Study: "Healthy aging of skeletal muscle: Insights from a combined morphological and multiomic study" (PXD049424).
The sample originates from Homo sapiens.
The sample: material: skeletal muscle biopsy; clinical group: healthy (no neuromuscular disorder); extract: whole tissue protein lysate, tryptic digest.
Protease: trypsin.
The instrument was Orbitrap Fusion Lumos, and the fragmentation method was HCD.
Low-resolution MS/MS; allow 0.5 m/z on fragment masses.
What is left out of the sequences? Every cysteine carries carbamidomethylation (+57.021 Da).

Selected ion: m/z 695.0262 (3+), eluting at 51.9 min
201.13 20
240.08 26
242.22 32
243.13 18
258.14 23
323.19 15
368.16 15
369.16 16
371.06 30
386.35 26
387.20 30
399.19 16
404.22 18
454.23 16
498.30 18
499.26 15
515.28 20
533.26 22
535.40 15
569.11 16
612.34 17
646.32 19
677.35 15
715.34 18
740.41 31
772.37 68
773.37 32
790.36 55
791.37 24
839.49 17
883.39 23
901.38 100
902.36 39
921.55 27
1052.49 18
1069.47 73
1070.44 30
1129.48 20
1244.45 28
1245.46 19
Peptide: IKLEQQVDDLE(-18.01)GSLEQEK
Match probability: 50%
Other contenders: IKLEQQVDDLEGS(-18.01)LEQEK 35%; none of these 15%
The doubt is over which residue is modified.
Measured neutral mass: 2082.057 Da
Peaks accounted for (first sequence):
y3 404.22
y4 533.26
y5 646.32
y7 790.36
y8 901.38
y10 1129.48
y11 1244.45
y16^2 921.55
b2 242.22
b5 612.34
b6 740.41
b6^2 371.06
b7 839.49
b9 1069.47
b9^2 535.40
y2-18 258.14
y3-17 387.20
y4-18 515.28
y6-18 715.34
y7-18 772.37
y8-18 883.39
b9-17 1052.49
y7-18 13C 773.37
y7 13C 791.37
y8 13C 902.36
b9 13C 1070.44
y11 13C 1245.46